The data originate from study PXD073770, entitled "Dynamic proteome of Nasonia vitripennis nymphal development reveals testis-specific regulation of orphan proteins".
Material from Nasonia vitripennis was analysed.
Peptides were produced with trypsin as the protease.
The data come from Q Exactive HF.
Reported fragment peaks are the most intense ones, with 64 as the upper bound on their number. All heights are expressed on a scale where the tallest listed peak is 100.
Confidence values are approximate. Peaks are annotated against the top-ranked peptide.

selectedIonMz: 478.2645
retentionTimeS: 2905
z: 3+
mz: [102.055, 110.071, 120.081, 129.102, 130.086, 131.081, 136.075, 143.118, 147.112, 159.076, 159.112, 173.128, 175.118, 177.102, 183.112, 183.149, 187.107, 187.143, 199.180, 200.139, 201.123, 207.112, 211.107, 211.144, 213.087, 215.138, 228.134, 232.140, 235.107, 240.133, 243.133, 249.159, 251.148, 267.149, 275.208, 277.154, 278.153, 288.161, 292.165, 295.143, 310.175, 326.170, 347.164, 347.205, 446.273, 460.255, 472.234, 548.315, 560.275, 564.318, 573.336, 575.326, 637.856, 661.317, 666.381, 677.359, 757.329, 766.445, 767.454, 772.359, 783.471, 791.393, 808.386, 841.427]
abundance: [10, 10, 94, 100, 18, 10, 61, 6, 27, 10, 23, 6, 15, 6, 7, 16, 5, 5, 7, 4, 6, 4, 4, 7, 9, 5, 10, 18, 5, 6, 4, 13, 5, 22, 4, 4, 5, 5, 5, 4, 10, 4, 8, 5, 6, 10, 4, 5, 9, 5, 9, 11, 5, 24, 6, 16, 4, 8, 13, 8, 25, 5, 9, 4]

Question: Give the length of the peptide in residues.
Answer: 13 residues long.

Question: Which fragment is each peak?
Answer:
mz,ion
175.118,y(1) +R
232.140,y(2) +G
347.164,y(3) +D
460.255,y(4) +I
573.336,y(5) +L
783.471,y(7) +PI
564.318,y(10)++ +SEK
637.856,y(11)++ +F
159.076,b(2) +TG
766.445,y(7)-NH3
131.081,a(2)
278.153,a(3)
102.055,immonium E
120.081,immonium F

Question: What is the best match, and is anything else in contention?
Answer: TGFSEKPILIDGR
ID confidence: 99%

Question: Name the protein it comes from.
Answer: Large ribosomal subunit protein uL13 (100118263, A0A7M7LRT6), residues 2 to 14.

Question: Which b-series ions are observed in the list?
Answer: b2.